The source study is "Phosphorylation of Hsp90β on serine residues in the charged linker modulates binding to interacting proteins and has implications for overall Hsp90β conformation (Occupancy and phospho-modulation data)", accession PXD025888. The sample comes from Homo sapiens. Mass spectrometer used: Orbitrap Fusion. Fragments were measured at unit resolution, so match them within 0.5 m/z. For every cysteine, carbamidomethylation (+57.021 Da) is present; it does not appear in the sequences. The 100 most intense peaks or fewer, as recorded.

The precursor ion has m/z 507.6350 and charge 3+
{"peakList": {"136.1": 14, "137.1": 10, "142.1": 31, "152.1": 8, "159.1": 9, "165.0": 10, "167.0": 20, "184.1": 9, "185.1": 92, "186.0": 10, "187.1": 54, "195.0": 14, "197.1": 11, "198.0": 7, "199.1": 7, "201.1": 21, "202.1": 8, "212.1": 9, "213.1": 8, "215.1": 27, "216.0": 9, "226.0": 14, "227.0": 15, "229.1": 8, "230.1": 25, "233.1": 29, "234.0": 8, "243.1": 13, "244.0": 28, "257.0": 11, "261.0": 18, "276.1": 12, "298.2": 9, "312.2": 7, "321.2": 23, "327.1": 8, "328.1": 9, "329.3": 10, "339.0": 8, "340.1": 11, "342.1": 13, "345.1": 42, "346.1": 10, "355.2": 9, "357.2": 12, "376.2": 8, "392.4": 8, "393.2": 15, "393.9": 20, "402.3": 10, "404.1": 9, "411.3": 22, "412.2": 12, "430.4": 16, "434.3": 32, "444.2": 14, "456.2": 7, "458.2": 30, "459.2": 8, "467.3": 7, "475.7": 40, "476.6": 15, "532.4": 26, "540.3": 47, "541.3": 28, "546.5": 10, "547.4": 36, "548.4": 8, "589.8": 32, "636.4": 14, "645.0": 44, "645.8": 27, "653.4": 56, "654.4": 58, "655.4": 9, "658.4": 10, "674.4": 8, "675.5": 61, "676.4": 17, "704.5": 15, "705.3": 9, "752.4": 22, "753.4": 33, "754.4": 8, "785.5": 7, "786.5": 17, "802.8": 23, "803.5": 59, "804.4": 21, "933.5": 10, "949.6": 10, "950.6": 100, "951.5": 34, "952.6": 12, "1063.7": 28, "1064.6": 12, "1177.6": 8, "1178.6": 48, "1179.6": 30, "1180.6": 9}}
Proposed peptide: ITQDIFQQLLK[Label:13C(6)15N(2)]R[Label:13C(6)15N(4)] 99%
Elemental formula: C56[13C]12H115N13[15N]6O19
Intensity explained: 44%
Bond coverage: 11 of 11
Protein's organism: Homo sapiens
Neutral mass: 1519.883 Da
Peaks accounted for: 185.1 = y1 | 321.2 = y2 | 434.3 = y3 | 547.4 = y4 | 675.5 = y5 | 803.5 = y6 | 402.3 = y6(2+) | 950.6 = y7 | 475.7 = y7(2+) | 1063.7 = y8 | 532.4 = y8(2+) | 1178.6 = y9 | 589.8 = y9(2+) | 704.5 = y11(2+) | 215.1 = b2 | 458.2 = b4 | 658.4 = y5-17 | 786.5 = y6-17 | 933.5 = y7-17 | 197.1 = b2-18 | 187.1 = a2 | 459.2 = b4 iso1 | 548.4 = y4 iso1 | 676.4 = y5 iso1 | 804.4 = y6 iso1 | 951.5 = y7 iso1 | 1064.6 = y8 iso1 | 1179.6 = y9 iso1